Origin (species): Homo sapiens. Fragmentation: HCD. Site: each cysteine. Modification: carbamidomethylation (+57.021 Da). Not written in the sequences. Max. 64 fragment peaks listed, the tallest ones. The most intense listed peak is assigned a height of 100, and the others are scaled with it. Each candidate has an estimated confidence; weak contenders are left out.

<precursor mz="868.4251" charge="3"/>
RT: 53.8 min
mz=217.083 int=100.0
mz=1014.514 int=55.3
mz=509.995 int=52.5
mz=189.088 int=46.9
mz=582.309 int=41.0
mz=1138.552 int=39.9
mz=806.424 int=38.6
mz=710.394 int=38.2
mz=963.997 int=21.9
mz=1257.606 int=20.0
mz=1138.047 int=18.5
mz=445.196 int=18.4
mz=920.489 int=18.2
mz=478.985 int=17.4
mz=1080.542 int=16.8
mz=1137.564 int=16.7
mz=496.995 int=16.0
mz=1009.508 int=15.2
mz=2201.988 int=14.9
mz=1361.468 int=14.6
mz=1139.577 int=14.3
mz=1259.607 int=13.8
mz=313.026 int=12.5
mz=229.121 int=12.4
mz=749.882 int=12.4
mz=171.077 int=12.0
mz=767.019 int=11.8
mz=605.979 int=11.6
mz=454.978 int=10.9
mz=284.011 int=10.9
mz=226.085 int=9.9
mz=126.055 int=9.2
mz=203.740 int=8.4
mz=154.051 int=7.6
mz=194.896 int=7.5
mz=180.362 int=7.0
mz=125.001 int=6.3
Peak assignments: y4 (582.31), y5 +K (710.39), y8 +SPD (1009.51), y10 +TM[Oxidation] (1257.61), y12++ +QI (749.88), y13++ +L (806.42), y15++ +EV (920.49), y16++ +S (964.00), y17++ +T (1014.51), y19++ +DM (1137.56), b2 +SE (217.08), b4 +LD (445.20), y9-H2O (1138.55), a2 (189.09), internal LD (229.12)
Sequences that fit:
#1 SELDMTSEVLQITM[Oxidation]SPDKPYFR, probability 0.99
Mods: oxidation on M14
Elemental formula: C113H179N27O39S2
Mass error: +9.2 ppm
Bonds covered: 12 of 21
From protein: Cell cycle checkpoint protein RAD1 (RAD1, O60671)
Residues: 168-189
Order not fixed by the main ion series: S1-E2, E8-V9, Q11-I12, T13-M14, S15-D17, P19-R22